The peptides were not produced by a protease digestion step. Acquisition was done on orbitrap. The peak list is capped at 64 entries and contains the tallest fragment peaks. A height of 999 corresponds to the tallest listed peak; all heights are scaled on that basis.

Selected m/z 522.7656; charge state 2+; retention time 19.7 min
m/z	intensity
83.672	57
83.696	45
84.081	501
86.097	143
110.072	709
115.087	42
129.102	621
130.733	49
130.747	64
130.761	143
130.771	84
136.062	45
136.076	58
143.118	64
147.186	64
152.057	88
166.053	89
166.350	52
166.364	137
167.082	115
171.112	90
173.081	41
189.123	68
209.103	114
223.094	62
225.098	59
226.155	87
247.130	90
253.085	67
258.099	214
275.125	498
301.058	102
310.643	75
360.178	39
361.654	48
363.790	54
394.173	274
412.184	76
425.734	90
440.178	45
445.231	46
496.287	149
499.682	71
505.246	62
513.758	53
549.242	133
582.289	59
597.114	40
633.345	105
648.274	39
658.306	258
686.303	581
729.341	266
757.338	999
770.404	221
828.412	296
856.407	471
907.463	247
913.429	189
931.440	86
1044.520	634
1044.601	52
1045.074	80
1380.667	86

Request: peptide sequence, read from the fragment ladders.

A neutral mass of 1043.517 Da follows from the precursor at m/z 522.7656 with charge 2+.

y series, C-terminal end first, starting from the mass of water plus a proton (19.018):
y2 189.123: +170.105 = possibly A + V, or G + L/I
y ion 496.287: +307.164 = a gap (residues unknown)
y ion 633.345: +137.058 = H
y ion 770.404: +137.059 = H
y ion 907.463: +137.059 = H
From the end of the y ladder to the whole peptide (MH+): 137.06 = H

b series, read from the N-terminus, beginning at a proton (1.007):
b2 275.125: +274.118 = possibly H + H
b3 412.184: +137.059 = H
b4 549.242: +137.058 = H
b5 686.303: +137.061 = H
b6 757.338: +71.035 = A
b7 856.407: +99.069 = V
b8 913.429: +57.022 = G
Subtracting water and the last b ion from MH+: 113.08 = L/I

The peptide assignment is HHHHHAVGL, for which the calculated mass is 1043.516 Da. The steps do not tell L from I, so the letters chosen there are not shown by the ladders.

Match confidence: almost certain
Peaks accounted for: 757.338 [b6+]; 110.072 [immonium H]; 1044.520 [precursor+]; 686.303 [b5+]; 275.125 [b2+]; 856.407 [b7+]; 828.412 [a7+]; 394.173 [b3-H2O+]; 729.341 [a6+]; 658.306 [a5+]; 907.463 [y8+]; 770.404 [y7+]; 913.429 [b8+]; 496.287 [y5+]; 86.097 [immonium L/I]; 549.242 [b4+]; 209.103 [int(HA)]; 633.345 [y6+]; 171.112 [y2-H2O+]; 247.130 [a2+]; 412.184 [b3+]; 189.123 [y2+]; 513.758 [precursor-H2O++]; 445.231 [int(HHAV)]